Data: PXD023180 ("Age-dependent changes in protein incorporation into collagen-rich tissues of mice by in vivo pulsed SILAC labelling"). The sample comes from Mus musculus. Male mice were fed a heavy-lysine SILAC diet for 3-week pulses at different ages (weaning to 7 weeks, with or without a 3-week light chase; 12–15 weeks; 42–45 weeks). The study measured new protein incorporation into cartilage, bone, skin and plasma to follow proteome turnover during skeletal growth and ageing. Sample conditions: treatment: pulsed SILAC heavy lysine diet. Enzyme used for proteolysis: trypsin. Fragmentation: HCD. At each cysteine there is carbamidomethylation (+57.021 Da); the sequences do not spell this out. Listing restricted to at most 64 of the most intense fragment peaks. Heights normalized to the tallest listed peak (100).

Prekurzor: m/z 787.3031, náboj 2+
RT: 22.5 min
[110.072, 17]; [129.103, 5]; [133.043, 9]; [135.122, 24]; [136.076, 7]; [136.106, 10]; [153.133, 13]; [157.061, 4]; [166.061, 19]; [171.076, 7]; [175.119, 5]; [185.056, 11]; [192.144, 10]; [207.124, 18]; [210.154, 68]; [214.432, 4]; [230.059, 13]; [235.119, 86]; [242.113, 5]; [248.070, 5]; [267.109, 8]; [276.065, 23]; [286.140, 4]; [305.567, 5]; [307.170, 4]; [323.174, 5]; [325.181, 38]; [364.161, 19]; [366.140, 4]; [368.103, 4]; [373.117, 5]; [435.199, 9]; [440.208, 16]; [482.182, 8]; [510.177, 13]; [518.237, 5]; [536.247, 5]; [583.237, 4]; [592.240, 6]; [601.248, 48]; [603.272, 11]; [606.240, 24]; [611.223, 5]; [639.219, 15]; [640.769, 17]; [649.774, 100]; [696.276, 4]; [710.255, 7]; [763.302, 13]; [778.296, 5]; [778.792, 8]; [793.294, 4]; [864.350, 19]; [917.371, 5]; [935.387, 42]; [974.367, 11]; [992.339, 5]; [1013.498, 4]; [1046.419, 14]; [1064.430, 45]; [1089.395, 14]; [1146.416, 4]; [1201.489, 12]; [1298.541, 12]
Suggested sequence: CDPHEATCYDDGK[+6.0201]
How sure: high
Competing matches: none
Mods: a heavy SILAC label on K13
Chemical formula: C56[13C]6H90N18O26S2
Calculated monoisotopic mass: 1572.5916 Da
Precursor error: +0.0 ppm
Intensity explained: 83%
Bonds covered: 11 of 12
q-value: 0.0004
Source protein: Fibronectin (Fn1, P11276)
Position in protein: 2378-2390
Taxon: Mus musculus
Measured neutral mass: 1572.592 Da
Peak identities:
153.13: y1
210.15: y2
325.18: y3
440.21: y4
603.27: y5
763.30: y6
864.35: y7
935.39: y8
1064.43: y9
1201.49: y10
601.25: y10++
1298.54: y11
649.77: y11++
276.07: b2
373.12: b3
510.18: b4
639.22: b5
710.26: b6
135.12: y1-H2O
136.11: y1-NH3
192.14: y2-H2O
307.17: y3-H2O
917.37: y8-H2O
1046.42: y9-H2O
592.24: y10-H2O++
640.77: y11-H2O++
793.29: b7-H2O
133.04: a1
248.07: a2
482.18: a4
611.22: a5
778.30: p-H2O++
778.79: p-NH3++
207.12: internal PH-CO
235.12: internal PH
267.11: internal HE
364.16: internal PHE
435.20: internal PHEA
536.25: internal PHEAT
696.28: internal PHEATC
110.07: imm H
136.08: imm Y